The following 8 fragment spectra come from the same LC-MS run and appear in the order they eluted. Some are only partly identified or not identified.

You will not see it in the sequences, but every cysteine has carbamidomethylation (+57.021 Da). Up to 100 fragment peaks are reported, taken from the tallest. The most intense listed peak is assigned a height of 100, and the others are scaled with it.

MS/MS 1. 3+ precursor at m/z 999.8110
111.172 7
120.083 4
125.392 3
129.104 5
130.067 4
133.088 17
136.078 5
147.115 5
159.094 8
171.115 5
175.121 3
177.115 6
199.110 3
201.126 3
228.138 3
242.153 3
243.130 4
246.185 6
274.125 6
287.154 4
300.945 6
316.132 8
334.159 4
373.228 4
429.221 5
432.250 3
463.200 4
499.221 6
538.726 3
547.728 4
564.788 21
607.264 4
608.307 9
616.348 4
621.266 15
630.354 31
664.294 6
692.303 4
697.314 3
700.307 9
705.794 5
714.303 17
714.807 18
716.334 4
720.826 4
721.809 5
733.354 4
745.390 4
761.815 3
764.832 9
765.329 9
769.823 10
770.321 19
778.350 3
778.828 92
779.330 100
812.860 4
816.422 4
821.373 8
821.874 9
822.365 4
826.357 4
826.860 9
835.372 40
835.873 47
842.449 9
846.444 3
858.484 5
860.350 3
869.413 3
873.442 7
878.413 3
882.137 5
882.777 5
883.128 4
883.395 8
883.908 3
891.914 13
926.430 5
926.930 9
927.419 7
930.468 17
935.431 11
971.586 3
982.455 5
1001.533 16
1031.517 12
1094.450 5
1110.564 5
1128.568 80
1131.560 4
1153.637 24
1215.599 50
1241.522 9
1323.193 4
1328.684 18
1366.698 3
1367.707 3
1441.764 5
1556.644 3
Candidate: NN[Deamidated]GGGHANHSFFWEILSPTGGGEPTGEVK (0.85); alternatively N[Deamidated]NGGGHANHSFFWEILSPTGGGEPTGEVK (0.10); alternatively NNGGGHAN[Deamidated]HSFFWEILSPTGGGEPTGEVK (0.05)
Monoisotopic mass: 2996.3689 Da
Interpreted peaks (top candidate): {"147.115": "y1", "246.185": "y2", "432.250": "y4", "630.354": "y6", "816.422": "y8", "873.442": "y9", "930.468": "y10", "1031.517": "y11", "1128.568": "y12", "564.788": "y12^2", "1215.599": "y13", "608.307": "y13^2", "1328.684": "y14", "1441.764": "y15", "860.350": "b9", "1094.450": "b11", "547.728": "b11^2", "1241.522": "b12", "621.266": "b12^2", "714.303": "b13^2", "1556.644": "b14", "778.828": "b14^2", "835.372": "b15^2", "891.914": "b16^2", "935.431": "b17^2", "129.104": "y1-H2O", "1110.564": "y12-H2O", "538.726": "b11-H2O^2", "705.794": "b13-NH3^2", "769.823": "b14-H2O^2", "770.321": "b14-NH3^2", "826.860": "b15-NH3^2", "883.395": "b16-NH3^2", "926.430": "b17-H2O^2", "171.115": "int PT-CO", "199.110": "int PT", "201.126": "int LS", "316.132": "int WE", "334.159": "int FW", "429.221": "int WEI", "463.200": "int FWE", "499.221": "int PTGGGE", "120.083": "F immonium", "159.094": "W immonium", "714.807": "b13^2 isotope", "779.330": "b14^2 isotope", "835.873": "b15^2 isotope", "926.930": "b17-H2O^2 isotope"}

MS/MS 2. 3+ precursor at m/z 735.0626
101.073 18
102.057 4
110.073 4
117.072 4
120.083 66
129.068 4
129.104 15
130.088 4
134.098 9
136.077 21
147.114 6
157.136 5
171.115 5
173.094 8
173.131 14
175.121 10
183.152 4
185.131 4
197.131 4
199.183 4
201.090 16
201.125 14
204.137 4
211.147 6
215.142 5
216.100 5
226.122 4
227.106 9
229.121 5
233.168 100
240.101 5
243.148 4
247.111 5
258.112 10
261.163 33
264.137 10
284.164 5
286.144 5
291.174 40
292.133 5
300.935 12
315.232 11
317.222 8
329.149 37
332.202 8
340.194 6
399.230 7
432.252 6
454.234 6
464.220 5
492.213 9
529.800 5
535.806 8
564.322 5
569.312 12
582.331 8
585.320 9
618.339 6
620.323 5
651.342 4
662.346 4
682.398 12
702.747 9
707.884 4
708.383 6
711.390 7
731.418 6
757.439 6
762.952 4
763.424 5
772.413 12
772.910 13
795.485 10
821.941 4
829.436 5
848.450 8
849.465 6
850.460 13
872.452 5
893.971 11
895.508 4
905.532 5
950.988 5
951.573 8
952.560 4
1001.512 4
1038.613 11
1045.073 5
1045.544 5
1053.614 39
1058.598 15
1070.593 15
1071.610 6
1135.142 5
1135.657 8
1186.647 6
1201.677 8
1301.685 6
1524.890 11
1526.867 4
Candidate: LSTNSGVELDQPLHFFLER via the M+1 peak (0.90)
Monoisotopic mass: 2201.1117 Da
Protein: Inositol 2-dehydrogenase (iolG, A0AAW9K411)
Protein positions: 264-282
Interpreted peaks: {"175.121": "y1", "564.322": "y4", "711.390": "y5", "848.450": "y6", "1058.598": "y8", "529.800": "y8^2", "1186.647": "y9", "1301.685": "y10", "651.342": "y10^2", "707.884": "y11^2", "772.413": "y12^2", "821.941": "y13^2", "850.460": "y14^2", "893.971": "y15^2", "950.988": "y16^2", "1001.512": "y17^2", "201.125": "b2", "585.320": "y9-NH3^2", "284.164": "b3-H2O", "173.131": "a2", "286.144": "int GVE", "399.230": "int GVEL", "454.234": "int LDQP", "101.073": "Q immonium", "102.057": "E immonium", "110.073": "H immonium", "120.083": "F immonium", "708.383": "y11^2 isotope", "772.910": "y12^2 isotope"}

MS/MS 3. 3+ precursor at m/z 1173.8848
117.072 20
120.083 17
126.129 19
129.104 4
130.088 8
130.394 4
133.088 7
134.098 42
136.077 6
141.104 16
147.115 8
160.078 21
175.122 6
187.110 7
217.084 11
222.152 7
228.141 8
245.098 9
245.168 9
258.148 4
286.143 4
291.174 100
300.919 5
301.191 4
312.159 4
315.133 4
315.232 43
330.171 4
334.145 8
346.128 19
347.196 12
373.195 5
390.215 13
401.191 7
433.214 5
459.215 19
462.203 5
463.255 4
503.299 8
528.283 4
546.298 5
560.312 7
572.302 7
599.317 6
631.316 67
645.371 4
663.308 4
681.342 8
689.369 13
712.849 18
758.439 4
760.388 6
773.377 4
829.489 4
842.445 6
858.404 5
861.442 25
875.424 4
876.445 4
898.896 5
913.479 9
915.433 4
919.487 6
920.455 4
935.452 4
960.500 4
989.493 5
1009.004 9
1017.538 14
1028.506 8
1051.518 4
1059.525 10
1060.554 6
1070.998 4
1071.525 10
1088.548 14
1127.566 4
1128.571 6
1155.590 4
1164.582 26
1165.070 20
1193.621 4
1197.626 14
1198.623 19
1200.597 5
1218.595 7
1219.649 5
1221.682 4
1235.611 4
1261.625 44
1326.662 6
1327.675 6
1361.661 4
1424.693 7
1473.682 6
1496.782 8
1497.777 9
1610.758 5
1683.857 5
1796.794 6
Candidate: SEELINSMFHDGLTDAFGEYPM[Oxidation]GVTAENVAEK via the M+2 peak (0.99)
Monoisotopic mass: 3516.5701 Da
Protein: acetyl-CoA C-acetyltransferase (RAK27_11095, A0AAW9K0D9)
Protein positions: 136-167
Interpreted peaks: {"147.115": "y1", "347.196": "y3", "560.312": "y5", "760.388": "y7", "861.442": "y8", "1017.538": "y10", "1164.582": "y11", "1261.625": "y12", "631.316": "y12^2", "1424.693": "y13", "712.849": "y13^2", "1610.758": "y15", "217.084": "b2", "346.128": "b3", "459.215": "b4", "572.302": "b5", "773.377": "b7", "1473.682": "b13", "129.104": "y1-H2O", "130.088": "y1-NH3", "258.148": "y2-H2O", "330.171": "y3-NH3", "1197.626": "y12-CH4SO", "599.317": "y12-CH4SO^2", "1070.998": "y20-NH3^2", "286.143": "int DGL", "315.133": "int AEN", "334.145": "int DAF", "401.191": "int PM[Oxidation]GV", "120.083": "F immonium", "136.077": "Y immonium", "1198.623": "y12-CH4SO isotope"}

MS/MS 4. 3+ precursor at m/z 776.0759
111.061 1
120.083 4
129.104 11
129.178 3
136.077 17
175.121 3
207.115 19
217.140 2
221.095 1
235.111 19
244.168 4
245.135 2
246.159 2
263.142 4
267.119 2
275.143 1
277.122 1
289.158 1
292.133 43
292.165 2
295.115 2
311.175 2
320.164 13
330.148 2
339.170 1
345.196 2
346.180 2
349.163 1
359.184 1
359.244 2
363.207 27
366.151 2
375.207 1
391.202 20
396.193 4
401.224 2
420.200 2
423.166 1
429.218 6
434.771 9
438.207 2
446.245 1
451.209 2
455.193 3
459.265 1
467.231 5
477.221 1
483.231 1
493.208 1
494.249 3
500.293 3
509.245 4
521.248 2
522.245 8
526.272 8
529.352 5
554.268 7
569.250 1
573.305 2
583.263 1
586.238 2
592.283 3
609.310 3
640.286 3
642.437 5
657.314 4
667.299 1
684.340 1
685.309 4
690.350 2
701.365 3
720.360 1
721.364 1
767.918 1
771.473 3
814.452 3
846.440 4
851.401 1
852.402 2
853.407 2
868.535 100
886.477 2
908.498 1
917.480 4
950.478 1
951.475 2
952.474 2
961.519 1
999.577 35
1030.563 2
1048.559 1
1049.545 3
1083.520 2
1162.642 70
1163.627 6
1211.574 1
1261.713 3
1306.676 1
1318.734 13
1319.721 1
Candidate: KPFVEAVDYLDSFIQNGSAPK via the M+1 peak (0.90)
Monoisotopic mass: 2324.1689 Da
Protein: Sugar ABC transporter substrate-binding protein (RAK27_03945, A0AAW9K2Y7)
Protein positions: 225-245
Interpreted peaks: {"244.168": "y2", "459.265": "y5", "573.305": "y6", "701.365": "y7", "814.452": "y8", "961.519": "y9", "1048.559": "y10", "886.477": "b8", "1049.545": "b9", "1162.642": "b10", "129.104": "y1-H2O", "684.340": "y7-NH3", "292.165": "b5-H2O^2", "120.083": "F immonium", "136.077": "Y immonium"}

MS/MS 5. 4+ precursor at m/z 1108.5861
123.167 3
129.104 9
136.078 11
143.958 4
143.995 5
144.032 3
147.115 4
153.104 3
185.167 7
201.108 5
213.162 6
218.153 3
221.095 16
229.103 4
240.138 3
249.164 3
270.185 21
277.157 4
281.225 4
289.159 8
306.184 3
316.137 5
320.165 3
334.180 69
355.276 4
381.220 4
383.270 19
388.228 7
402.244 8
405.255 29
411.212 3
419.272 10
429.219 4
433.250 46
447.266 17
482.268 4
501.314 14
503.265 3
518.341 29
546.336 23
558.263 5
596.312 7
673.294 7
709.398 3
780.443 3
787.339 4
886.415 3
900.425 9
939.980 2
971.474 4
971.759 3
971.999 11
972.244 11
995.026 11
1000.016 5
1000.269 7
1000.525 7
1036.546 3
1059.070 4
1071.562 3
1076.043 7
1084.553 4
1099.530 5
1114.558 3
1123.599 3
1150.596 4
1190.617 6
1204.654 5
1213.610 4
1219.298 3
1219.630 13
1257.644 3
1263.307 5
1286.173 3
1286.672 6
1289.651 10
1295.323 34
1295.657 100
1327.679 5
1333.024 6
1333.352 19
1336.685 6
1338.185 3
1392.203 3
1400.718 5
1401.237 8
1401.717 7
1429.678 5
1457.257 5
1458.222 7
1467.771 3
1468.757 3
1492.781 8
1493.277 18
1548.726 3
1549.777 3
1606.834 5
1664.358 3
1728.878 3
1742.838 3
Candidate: YGLVLPMSLEDN[Deamidated]IALQTYYQKPLSSHGFLNQQAINTYAK via the M+1 peak (0.60); alternatively YGLVLPMSLEDNIALQTYYQKPLSSHGFLNQQAINTYAK via the M+2 peak (0.20); alternatively something unlisted (0.20)
Protein: ABC transporter ATP-binding protein (RAK27_06520, A0AAW9K4L2)
Protein positions: 338-376
Interpreted peaks (top candidate): {"147.115": "y1", "218.153": "y2", "381.220": "y3", "482.268": "y4", "596.312": "y5", "709.398": "y6", "780.443": "y7", "1036.546": "y9", "1150.596": "y10", "1467.771": "y13", "995.026": "y18^2", "1059.070": "y19^2", "1286.173": "y22^2", "1336.685": "y23^2", "1400.718": "y24^2", "1457.257": "y25^2", "1492.781": "y26^2", "1606.834": "y28^2", "1071.562": "y28^3", "1664.358": "y29^2", "1728.878": "y30^2", "1190.617": "y31^3", "1219.630": "y32^3", "1263.307": "y33^3", "1295.657": "y34^3", "1333.352": "y35^3", "221.095": "b2", "334.180": "b3", "433.250": "b4", "546.336": "b5", "129.104": "y1-H2O", "1327.679": "y23-H2O^2", "1392.203": "y24-NH3^2", "306.184": "a3", "405.255": "a4", "518.341": "a5", "185.167": "int LV-CO", "201.108": "int PM-CO", "213.162": "int LV", "229.103": "int PM", "270.185": "int GLV", "316.137": "int PMS", "383.270": "int GLVL", "429.219": "int LPMS", "503.265": "int FLNQ", "558.263": "int PMSLE", "673.294": "int PMSLED", "136.078": "Y immonium", "1286.672": "y22^2 isotope", "1493.277": "y26^2 isotope"}

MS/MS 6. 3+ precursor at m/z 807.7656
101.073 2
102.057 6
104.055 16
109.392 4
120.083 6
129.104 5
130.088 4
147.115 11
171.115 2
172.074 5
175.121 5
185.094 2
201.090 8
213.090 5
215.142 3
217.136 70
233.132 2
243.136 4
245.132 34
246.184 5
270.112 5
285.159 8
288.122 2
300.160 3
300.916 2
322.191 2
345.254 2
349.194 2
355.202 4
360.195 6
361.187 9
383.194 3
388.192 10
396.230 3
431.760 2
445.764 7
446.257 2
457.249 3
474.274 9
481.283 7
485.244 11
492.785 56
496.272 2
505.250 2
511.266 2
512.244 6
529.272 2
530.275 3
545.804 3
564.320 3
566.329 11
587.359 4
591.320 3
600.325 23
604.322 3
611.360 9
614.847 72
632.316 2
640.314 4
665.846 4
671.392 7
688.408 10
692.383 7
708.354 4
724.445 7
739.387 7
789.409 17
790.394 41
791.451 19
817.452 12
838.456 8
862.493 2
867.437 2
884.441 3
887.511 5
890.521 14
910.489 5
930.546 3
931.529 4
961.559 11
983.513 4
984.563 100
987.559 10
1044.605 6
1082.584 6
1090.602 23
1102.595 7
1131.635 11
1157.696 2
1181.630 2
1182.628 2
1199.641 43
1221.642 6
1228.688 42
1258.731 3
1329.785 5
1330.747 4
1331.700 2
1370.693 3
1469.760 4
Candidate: LAHLEQVVAEMPDGLETIIGER via the M+1 peak (0.99)
Monoisotopic mass: 2419.2417 Da
Protein: Multidrug resistance ABC transporter ATP-binding and permease protein (RAK27_04810, A0AAW9JRP8)
Protein positions: 445-466
Interpreted peaks: {"175.121": "y1", "361.187": "y3", "474.274": "y4", "587.359": "y5", "688.408": "y6", "817.452": "y7", "930.546": "y8", "987.559": "y9", "1102.595": "y10", "1199.641": "y11", "600.325": "y11^2", "665.846": "y12^2", "322.191": "b3", "564.320": "b5", "692.383": "b6", "791.451": "b7", "396.230": "b7^2", "890.521": "b8", "445.764": "b8^2", "961.559": "b9", "481.283": "b9^2", "1090.602": "b10", "545.804": "b10^2", "1221.642": "b11", "457.249": "y4-NH3", "1181.630": "y11-H2O", "591.320": "y11-H2O^2", "270.112": "int PDG", "300.160": "int VAE", "383.194": "int PDGL", "512.244": "int PDGLE", "101.073": "Q immonium", "102.057": "E immonium", "104.055": "M immonium", "1182.628": "y11-H2O isotope"}

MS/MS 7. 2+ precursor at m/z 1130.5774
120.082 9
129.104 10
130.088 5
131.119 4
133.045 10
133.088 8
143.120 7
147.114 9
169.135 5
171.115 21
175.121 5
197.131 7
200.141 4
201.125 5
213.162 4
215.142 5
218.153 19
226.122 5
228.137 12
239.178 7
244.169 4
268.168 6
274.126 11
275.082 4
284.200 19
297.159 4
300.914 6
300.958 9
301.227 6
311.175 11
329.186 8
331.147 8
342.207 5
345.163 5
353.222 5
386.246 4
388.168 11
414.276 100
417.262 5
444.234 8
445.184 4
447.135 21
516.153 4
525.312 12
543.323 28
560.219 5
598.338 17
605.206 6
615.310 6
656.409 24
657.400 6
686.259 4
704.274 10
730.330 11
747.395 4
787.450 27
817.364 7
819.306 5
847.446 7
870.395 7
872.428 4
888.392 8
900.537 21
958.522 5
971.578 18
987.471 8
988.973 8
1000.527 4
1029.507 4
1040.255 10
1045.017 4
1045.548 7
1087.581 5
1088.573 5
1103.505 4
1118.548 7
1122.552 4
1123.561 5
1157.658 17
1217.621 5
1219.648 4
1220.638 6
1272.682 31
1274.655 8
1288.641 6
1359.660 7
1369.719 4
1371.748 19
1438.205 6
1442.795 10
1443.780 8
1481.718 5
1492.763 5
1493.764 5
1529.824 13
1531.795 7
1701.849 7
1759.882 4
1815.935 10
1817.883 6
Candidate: VAICGGGDSAVDWALMLEPVAK via the M+1 peak (0.99)
Monoisotopic mass: 2258.1075 Da
Protein: Ferredoxin--NADP reductase (RAK27_00045, A0AAW9JNY8)
Protein positions: 157-178
Interpreted peaks: {"147.114": "y1", "218.153": "y2", "414.276": "y4", "543.323": "y5", "656.409": "y6", "787.450": "y7", "900.537": "y8", "971.578": "y9", "1157.658": "y10", "1272.682": "y11", "1371.748": "y12", "1442.795": "y13", "1529.824": "y14", "1815.935": "y18", "1045.017": "y20^2", "171.115": "b2", "284.200": "b3", "444.234": "b4", "730.330": "b8", "817.364": "b9", "888.392": "b10", "987.471": "b11", "129.104": "y1-H2O", "130.088": "y1-NH3", "200.141": "y2-H2O", "201.125": "y2-NH3", "525.312": "y5-H2O", "870.395": "b10-H2O", "143.120": "a2", "169.135": "int PV-CO", "197.131": "int PV", "268.168": "int PVA", "274.126": "int IC", "331.147": "int ICG", "345.163": "int AIC", "388.168": "int ICGG", "133.045": "C(cam) immonium"}

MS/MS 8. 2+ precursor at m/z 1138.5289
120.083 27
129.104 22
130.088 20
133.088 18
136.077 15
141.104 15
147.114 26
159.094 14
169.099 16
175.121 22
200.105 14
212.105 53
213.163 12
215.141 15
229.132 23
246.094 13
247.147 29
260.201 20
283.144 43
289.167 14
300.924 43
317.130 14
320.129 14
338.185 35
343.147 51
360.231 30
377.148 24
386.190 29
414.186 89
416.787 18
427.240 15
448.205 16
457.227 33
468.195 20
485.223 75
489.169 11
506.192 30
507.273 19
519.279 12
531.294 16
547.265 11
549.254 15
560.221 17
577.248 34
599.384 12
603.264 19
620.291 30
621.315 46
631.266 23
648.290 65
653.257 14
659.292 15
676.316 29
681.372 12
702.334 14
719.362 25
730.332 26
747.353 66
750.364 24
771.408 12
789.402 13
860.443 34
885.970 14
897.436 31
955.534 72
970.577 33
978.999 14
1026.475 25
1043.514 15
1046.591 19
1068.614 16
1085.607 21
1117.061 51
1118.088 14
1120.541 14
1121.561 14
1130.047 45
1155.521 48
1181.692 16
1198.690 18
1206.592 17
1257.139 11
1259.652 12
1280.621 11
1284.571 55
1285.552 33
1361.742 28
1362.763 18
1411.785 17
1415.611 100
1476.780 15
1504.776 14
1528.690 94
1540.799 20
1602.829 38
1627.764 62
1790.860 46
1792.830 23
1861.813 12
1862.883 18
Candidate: APNMAYVIMEEEFENFANR via the M+1 peak (0.99)
Monoisotopic mass: 2274.0085 Da
Protein: RNA polymerase factor sigma-54 (rpoN, A0AAW9K617)
Protein positions: 181-199
Interpreted peaks: {"175.121": "y1", "289.167": "y2", "507.273": "y4", "621.315": "y5", "750.364": "y6", "897.436": "y7", "1026.475": "y8", "1155.521": "y9", "1284.571": "y10", "1415.611": "y11", "1528.690": "y12", "1627.764": "y13", "169.099": "b2", "283.144": "b3", "414.186": "b4", "485.223": "b5", "648.290": "b6", "747.353": "b7", "860.443": "b8", "1120.541": "b10", "468.195": "b5-NH3", "631.266": "b6-NH3", "730.332": "b7-NH3", "141.104": "a2", "386.190": "a4", "457.227": "a5", "620.291": "a6", "719.362": "a7", "317.130": "int NMA", "343.147": "int PNM", "577.248": "int PNMAY", "676.316": "int PNMAYV", "120.083": "F immonium", "136.077": "Y immonium"}

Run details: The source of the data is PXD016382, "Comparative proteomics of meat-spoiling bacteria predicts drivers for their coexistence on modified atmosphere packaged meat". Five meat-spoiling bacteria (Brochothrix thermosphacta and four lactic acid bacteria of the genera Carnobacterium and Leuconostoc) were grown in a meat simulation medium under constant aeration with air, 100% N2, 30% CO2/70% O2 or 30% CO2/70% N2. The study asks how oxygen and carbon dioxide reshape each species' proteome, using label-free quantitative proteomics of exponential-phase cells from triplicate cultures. The sample: material: bacterial cells; medium: meat simulation medium; time: exponential growth phase. Protease for the digest: trypsin. MS instrument: Q Exactive HF-X | fragmentation: HCD.